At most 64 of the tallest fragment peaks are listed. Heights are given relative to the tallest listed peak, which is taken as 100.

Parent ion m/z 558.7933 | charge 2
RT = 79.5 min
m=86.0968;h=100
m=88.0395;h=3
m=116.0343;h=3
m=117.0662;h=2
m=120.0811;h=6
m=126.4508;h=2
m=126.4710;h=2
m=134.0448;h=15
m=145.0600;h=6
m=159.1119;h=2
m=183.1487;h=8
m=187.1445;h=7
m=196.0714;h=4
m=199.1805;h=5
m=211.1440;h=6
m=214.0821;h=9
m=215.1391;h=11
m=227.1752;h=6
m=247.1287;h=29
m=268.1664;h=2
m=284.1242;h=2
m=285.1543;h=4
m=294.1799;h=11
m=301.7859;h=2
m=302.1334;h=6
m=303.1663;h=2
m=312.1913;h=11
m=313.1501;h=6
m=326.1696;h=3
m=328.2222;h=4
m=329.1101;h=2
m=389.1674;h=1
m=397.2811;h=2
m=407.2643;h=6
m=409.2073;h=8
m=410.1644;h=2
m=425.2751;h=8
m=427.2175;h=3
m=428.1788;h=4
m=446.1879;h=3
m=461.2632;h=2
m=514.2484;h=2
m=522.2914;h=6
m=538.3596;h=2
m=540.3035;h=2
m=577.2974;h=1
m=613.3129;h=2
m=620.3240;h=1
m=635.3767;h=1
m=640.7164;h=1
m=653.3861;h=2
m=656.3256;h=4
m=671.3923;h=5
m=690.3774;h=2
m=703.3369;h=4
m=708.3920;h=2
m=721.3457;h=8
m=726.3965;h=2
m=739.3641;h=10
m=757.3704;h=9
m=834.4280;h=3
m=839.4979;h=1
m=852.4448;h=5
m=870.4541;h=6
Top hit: GSSVDPITLLD
Assignment confidence: 99%
Chemical formula: C48H81N11O19
Monoisotopic mass: 1115.5710 Da
Error: +0.9 ppm
Explained intensity: 79%
Cleavages seen: 6 of 10
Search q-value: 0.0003
Source protein: 5-methyltetrahydropteroyltriglutamate--homocysteine S-methyltransferase (SMACR_05345, A0A8S8ZWH3)
Taxon: Sordaria macrospora
Measured neutral mass: 1115.572 Da
Cleavage: one end was not made by the enzyme
Order not fixed by the main ion series: G1-S2, S3-D5, P6-I7
Peaks accounted for: 134.0448: y1+ +D, 247.1287: y2+ +L, 461.2632: y4+ +TL, 671.3923: y6+ +PI, 145.0600: b2+ +GS, 446.1879: b5+ +SVD, 656.3256: b7+ +PI, 757.3704: b8+ +T, 870.4541: b9+ +L, 116.0343: y1-H2O+, 653.3861: y6-H2O+, 214.0821: b3-H2O+, 313.1501: b4-H2O+, 428.1788: b5-H2O+, 739.3641: b8-H2O+, 852.4448: b9-H2O+, 117.0662: a2+, 183.1487: internal PI-CO, 187.1445: internal IT-CO, 199.1805: internal LL-CO, 211.1440: internal PI, 215.1391: internal IT, 227.1752: internal LL, 284.1242: internal SVD-H2O, 294.1799: internal PIT-H2O, 302.1334: internal SVD, 312.1913: internal PIT, 326.1696: internal DPI, 328.2222: internal ITL, 389.1674: internal SSVD, 425.2751: internal PITL, 427.2175: internal DPIT, 538.3596: internal PITLL, 86.0968: immonium L/I, 88.0395: immonium D

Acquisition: This sample is of Sordaria macrospora origin. Sample details: strain: R19027 (wild type); genotype: wild type; genome: PRJNA391581; material: mycelium; time: 7 days; medium: BMM liquid medium; method: trypsin digestion, pH 8. Digested with trypsin.